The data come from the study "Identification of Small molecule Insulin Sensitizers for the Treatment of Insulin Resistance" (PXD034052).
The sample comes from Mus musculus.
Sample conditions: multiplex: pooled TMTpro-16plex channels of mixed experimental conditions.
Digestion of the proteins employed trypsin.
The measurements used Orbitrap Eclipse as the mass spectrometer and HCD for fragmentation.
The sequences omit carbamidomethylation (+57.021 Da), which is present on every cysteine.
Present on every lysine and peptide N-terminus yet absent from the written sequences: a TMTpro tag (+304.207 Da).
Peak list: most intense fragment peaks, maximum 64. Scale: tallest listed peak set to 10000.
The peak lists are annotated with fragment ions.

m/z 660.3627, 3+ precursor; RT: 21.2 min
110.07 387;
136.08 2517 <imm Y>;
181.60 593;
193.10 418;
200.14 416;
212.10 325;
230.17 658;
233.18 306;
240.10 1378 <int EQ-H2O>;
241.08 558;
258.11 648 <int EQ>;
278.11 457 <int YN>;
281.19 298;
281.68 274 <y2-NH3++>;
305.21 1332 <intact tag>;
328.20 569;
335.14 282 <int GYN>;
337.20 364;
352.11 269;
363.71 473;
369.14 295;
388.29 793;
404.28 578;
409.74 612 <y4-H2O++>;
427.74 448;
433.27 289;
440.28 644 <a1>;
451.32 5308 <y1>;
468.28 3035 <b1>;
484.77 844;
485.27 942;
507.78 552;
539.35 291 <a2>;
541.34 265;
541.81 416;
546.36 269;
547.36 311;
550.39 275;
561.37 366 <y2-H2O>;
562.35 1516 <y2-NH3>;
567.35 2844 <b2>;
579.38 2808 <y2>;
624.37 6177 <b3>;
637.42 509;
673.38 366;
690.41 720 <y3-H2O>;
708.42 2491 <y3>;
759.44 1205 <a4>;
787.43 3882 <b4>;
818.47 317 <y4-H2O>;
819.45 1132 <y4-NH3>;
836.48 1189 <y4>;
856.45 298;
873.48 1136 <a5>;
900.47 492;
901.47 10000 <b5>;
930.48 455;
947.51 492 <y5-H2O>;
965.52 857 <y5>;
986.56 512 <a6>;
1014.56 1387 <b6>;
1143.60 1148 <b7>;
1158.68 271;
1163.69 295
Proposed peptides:
  YVGYNIEQEQK	confident
Mods: only the fixed ones | Molecular formula: C77[13C]14H141N17[15N]4O27 | Calculated monoisotopic mass: 1978.0657 Da | Explained intensity: 80% | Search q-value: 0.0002 | Cleavage: one end was not made by the enzyme | Residues the ladder does not order: none